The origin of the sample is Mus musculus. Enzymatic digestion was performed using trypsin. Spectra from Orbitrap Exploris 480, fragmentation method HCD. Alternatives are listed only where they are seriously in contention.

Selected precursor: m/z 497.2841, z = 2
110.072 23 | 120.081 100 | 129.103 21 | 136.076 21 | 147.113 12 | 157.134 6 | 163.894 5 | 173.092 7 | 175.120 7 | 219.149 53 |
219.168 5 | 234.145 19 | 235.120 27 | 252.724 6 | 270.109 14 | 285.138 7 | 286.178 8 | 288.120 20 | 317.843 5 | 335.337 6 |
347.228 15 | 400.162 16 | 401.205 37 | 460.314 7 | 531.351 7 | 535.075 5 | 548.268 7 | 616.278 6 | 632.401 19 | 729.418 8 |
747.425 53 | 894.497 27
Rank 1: VFDTALISK (0.99)
Elemental formula: C46H76N10O14; Calculated monoisotopic mass: 992.5542 Da; Precursor error: -0.6 ppm; Matched intensity: 74%; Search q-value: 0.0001; From protein: AI607873 protein (Ifi207, B2RWU7); Taxon: Mus musculus; Precursor neutral mass: 992.554 Da
Matched peaks:
120.081  immonium F
219.149  a2
747.425  y7
401.205  int. DTAL
894.497  y8
129.103  y1-H2O
288.120  int. DTA
234.145  y2
632.401  y6
347.228  y3
270.109  int. DTA-H2O
147.113  y1
286.178  int. TAL
729.418  y7-H2O
460.314  y4
173.092  int. TA
531.351  y5